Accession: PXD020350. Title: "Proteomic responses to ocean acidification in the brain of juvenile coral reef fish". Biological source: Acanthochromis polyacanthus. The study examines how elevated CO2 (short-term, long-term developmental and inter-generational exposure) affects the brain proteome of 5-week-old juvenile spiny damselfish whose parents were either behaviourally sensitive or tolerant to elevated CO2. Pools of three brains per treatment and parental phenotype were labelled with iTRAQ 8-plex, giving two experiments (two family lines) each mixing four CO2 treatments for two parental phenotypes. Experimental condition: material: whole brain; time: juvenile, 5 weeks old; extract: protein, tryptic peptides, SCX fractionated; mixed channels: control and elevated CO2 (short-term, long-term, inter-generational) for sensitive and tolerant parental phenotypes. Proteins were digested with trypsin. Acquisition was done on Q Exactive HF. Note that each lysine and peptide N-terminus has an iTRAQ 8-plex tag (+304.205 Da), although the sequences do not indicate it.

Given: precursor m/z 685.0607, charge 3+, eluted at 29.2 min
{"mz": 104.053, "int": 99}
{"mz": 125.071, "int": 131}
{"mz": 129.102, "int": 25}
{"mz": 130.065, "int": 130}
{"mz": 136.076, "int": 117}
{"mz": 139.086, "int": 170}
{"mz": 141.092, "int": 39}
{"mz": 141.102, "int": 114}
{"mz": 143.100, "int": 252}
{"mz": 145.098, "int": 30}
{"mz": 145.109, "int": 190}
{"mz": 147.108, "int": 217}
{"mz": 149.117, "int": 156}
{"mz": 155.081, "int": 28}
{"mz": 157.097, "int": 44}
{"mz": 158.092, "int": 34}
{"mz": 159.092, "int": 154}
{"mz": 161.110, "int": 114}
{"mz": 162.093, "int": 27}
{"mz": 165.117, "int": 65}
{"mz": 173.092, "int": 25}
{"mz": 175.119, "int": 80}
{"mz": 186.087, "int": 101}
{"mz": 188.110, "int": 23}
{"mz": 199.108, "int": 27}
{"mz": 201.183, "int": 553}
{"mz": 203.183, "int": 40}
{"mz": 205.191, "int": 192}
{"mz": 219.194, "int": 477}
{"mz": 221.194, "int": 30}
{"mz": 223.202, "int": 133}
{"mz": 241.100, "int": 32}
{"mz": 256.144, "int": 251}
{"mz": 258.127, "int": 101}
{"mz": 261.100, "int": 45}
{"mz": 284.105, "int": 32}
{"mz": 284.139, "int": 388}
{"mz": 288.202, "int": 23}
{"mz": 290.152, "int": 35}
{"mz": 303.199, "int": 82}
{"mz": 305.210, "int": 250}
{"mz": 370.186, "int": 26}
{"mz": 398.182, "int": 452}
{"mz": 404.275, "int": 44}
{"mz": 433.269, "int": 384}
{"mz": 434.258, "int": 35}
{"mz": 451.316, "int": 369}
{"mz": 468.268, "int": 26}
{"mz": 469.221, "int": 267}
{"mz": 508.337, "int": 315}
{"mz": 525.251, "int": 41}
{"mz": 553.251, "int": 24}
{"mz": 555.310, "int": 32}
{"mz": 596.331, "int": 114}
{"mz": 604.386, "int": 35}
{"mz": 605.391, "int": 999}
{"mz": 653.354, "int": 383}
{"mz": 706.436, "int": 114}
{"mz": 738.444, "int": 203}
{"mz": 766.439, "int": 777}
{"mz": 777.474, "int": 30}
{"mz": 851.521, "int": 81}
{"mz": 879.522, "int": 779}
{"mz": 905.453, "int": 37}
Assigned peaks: y3 at 605.391 | b5 at 879.522 | b4 at 766.439 | int. PWN at 398.182 | int. PW at 284.139 | b1 at 433.269 | b3 at 653.354 | y1 at 451.316 | y2 at 508.337 | int. PWNA at 469.221 | int. PW-CO at 256.144 | cleaved tag at 305.210 | a4 at 738.444 | imm. W at 159.092 | imm. Y at 136.076 | b2 at 596.331 | y4 at 706.436 | int. NA at 186.087 | y3²⁺ at 303.199 | a5 at 851.521 | int. NA-CO at 158.092 | y5 at 777.474 | int. AT-CO at 145.098 | int. PG at 155.081 | int. TP at 199.108 | int. AT at 173.092
Best match: QYGIIPWNATPGK (very strong)
Formula: C82[13C]14H149N23[15N]2O24; Matched intensity: 64%; Backbone bonds with an ion: 10 of 12; Precursor neutral mass: 2052.160 Da; Order not fixed by the main ion series: P6-N8